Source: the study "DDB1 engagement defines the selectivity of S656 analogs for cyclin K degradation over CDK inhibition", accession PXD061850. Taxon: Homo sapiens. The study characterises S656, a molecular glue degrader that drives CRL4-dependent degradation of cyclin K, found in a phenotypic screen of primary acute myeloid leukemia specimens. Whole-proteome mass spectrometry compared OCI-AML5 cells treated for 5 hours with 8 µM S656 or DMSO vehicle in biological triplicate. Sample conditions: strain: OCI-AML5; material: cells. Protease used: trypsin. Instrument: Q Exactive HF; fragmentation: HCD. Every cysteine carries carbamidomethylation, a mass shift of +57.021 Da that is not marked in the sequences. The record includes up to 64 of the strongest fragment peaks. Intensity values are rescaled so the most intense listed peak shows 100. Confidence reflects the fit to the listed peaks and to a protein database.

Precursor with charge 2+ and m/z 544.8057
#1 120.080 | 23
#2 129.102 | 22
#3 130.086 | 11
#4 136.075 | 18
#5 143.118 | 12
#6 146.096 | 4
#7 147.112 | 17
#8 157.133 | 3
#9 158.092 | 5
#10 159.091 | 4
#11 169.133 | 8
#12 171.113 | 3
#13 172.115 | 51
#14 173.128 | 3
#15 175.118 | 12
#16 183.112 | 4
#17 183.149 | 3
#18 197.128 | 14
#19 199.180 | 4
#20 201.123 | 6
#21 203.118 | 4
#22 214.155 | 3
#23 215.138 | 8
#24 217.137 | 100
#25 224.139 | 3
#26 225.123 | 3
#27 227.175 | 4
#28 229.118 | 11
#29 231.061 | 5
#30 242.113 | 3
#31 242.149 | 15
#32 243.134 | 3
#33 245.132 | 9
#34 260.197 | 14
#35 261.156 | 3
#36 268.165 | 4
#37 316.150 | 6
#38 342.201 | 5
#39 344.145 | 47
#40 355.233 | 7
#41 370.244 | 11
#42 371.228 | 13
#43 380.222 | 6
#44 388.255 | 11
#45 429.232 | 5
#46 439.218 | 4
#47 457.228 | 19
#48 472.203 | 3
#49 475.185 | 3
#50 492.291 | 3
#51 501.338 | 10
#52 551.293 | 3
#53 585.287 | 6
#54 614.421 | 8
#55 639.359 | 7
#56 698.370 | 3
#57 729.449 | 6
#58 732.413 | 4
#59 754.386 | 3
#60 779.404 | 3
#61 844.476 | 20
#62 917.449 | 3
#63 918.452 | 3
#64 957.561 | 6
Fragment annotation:
y1: 147.11
y2: 260.20
y3: 388.26
y4: 501.34
y5: 614.42
y6: 729.45
y7: 844.48
y8: 957.56
b2: 245.13
b4: 475.19
y1-H2O: 129.10
y1-NH3: 130.09
y3-H2O: 370.24
y3-NH3: 371.23
a2: 217.14
int. DLL: 342.20
int. LDD: 344.15
int. LLQ: 355.23
int. LDDL: 457.23
Suggested sequence: MLDDLLQLK 99%
Modifications: none | Elemental formula: C48H85N11O15S | Calculated monoisotopic mass: 1087.5947 Da | Mass error: +1.9 ppm | Intensity explained: 53% | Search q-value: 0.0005 | Peptide ends: one end was not made by the enzyme